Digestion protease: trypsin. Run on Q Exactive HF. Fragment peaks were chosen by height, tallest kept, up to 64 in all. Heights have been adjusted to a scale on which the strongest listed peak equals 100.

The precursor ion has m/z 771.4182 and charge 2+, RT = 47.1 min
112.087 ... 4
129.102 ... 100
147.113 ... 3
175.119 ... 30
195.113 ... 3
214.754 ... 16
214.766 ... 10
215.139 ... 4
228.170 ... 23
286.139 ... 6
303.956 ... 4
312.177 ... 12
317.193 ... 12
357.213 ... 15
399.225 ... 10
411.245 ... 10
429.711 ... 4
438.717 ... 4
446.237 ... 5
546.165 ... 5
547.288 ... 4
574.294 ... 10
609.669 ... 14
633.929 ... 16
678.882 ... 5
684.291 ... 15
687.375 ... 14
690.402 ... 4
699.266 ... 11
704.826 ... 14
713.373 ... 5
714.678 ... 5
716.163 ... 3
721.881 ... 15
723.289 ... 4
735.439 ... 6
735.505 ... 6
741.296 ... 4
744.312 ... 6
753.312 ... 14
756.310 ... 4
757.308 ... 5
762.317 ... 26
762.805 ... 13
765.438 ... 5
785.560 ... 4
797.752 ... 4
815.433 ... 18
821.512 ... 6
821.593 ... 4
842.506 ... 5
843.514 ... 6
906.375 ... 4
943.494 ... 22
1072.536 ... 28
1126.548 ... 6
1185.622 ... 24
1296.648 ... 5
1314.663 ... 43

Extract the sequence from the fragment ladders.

The 2+ precursor ion, m/z 771.4182, has neutral mass 1540.822 Da.

y series, C-terminal residue first, counted from water plus a proton (19.018):
y1 175.119: +156.101 = R
y3 317.193: +142.074 = a mass that would fit A + A
y4 446.237: +129.044 = E
y5 574.294: +128.057 = Q
y6 687.375: +113.081 = L/I
y7 815.433: +128.058 = Q
y8 943.494: +128.061 = Q
y9 1072.536: +129.042 = E
y10 1185.622: +113.086 = L/I
y11 1314.663: +129.041 = E
From: last y ion; to: whole peptide (MH+); difference: 227.17 = perhaps K + V (order unknown)

From the N-terminus, the b series, with one proton (1.007) as its origin:
b2 228.170: +227.163 = perhaps K + V (order unknown)
b3 357.213: +129.043 = E

Reading, N- to C-terminus: [227.163]ELEQQLQE[142.074]R (unresolved stretches are given as masses). Read L as L or I.

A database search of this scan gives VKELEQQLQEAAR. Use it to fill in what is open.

227.163: VK, 227.163 by calculation
142.074: AA, 142.074 by calculation
Its calculated mass is 1540.821 Da, and the precursor gives 1540.822.

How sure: 0.99
Peak identities:
| m/z | ion |
|---|---|
| 1314.663 | y11 |
| 175.119 | y1 |
| 1072.536 | y9 |
| 1185.622 | y10 |
| 228.170 | b2 |
| 943.494 | y8 |
| 815.433 | y7 |
| 357.213 | b3 |
| 721.881 | y12++ |
| 687.375 | y6 |
| 317.193 | y3 |
| 574.294 | y5 |
| 1296.648 | y11-H2O |
| 713.373 | y12-NH3++ |
| 446.237 | y4 |
| 112.087 | imm(R-NH3) |